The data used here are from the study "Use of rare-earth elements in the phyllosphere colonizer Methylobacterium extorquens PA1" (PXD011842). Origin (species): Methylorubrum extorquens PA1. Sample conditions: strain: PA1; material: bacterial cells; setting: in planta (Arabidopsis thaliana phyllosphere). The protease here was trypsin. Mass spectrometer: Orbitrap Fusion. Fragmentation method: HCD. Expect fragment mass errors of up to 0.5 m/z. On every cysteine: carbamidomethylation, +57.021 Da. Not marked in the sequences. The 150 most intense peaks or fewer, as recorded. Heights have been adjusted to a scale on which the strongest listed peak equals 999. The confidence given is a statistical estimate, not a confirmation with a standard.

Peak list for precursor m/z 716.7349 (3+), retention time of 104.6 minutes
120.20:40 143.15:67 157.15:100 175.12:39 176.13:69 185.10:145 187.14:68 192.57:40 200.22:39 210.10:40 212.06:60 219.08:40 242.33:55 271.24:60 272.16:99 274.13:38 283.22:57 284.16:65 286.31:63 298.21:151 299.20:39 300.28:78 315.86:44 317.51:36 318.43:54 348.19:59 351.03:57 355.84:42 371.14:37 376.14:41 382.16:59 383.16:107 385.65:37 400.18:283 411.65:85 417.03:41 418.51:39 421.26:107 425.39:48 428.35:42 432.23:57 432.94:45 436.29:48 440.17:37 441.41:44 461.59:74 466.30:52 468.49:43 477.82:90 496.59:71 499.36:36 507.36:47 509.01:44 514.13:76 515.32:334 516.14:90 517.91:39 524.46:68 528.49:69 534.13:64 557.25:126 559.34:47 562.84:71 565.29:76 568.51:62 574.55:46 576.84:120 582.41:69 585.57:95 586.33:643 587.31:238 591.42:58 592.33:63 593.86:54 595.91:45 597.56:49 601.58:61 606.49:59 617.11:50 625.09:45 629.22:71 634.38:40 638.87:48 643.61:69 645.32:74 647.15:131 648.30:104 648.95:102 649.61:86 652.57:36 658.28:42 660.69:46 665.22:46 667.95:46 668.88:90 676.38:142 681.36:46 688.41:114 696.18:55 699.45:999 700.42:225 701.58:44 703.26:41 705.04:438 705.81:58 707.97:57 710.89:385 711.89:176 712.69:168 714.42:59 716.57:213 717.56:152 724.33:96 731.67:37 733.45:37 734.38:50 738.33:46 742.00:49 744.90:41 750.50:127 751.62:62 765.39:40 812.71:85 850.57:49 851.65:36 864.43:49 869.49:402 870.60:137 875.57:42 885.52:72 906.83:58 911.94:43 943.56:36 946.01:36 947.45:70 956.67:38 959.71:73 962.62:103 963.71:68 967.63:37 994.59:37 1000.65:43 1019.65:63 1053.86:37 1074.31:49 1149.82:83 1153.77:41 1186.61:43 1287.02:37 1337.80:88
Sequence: LALLGPNALVGEMGILADQPR (firm)
Precursor mass error: +2.6 ppm
Explained intensity: 39%
From protein: Crp/Fnr family transcriptional regulator (BK022_05100, A0A1S1P8M8)
Taxon: Methylorubrum extorquens
Observed mass: 2147.183 Da
Order not shown by the fragments: L1-A2, L4-A8, L9-V10, E12-M13
What each peak is: a2 or y1-H2O 157.15 | y1 175.12 | b2 185.10 | y2 272.16 | b3 298.21 | y3-NH3 383.16 | y3 400.18 | y4 515.32 | y4 isotope 516.14 | y5 586.33 | y5 isotope 587.31 | y11++ 593.86 | b14++ 668.88 | y6-H2O 681.36 | y6 699.45 | y6 isotope 700.42 | precursor-H2O+++ 710.89 | b8-NH3 733.45 | b8 750.50 | b8 isotope 751.62 | y8 869.49 | y8 isotope 870.60 | b10 962.62 | b10 isotope 963.71 | b11 1019.65 | y11 1186.61